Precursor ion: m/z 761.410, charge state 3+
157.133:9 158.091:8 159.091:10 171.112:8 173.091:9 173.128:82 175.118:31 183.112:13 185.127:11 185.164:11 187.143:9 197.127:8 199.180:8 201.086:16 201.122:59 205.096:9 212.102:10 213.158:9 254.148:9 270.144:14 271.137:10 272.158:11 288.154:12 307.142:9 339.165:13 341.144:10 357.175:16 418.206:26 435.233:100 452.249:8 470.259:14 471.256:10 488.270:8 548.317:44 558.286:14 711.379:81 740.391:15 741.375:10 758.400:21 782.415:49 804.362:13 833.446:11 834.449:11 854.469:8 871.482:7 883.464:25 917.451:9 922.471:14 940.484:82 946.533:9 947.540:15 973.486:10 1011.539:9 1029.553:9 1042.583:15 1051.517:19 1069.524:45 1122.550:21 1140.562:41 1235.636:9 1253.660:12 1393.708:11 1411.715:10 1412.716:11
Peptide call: SLSSLGNVISALAEGTAYIPYR - 99%
PTMs: none
Chemical formula: C102H164N26O33
Matched intensity: 82%
Bonds covered: 15 of 21
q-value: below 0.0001
From protein: Kinesin-like protein (KIF5B, A0A671WMP3)
Protein positions: 257-278
Taxon: Sparus aurata
Observed mass: 2281.208 Da
Matched peaks: y3 435.233; a2 173.128; y8 940.484; y5 711.379; b2 201.122; y6 782.415; y9 1069.524; y4 548.317; y10 1140.562; y1 175.118; y3-NH3 418.206; y7 883.464; y10-H2O 1122.550; b8 758.400; y9-H2O 1051.517; int(AE) 201.086; b4-H2O 357.175; b8-H2O 740.391; b5-H2O 470.259; y8-H2O 922.471; b3-H2O 270.144; b2-H2O 183.112; b3 288.154; int(VI-CO) 185.164; y13 iso1 1412.716; int(ISA) 272.158; int(AL) 185.127; y13-H2O 1393.708; y13 1411.715; int(GNV) 271.137; b8-NH3 741.375; y11-H2O 1235.636; int(ISA-H2O) 254.148; int(TA) 173.091; int(AL-CO) 157.133; int(VI) 213.158; b11 1029.553; b11-H2O 1011.539; y1-NH3 158.091; b5 488.270; int(LG) 171.112; b9 871.482

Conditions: Organism: Sparus aurata. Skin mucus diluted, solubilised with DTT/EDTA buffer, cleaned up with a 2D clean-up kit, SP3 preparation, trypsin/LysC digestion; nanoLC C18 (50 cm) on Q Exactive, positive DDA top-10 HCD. Conditions of this sample: material: skin mucus; treatment: repeated net-handling. The proteins had been digested by trypsin. The instrument used was Q Exactive.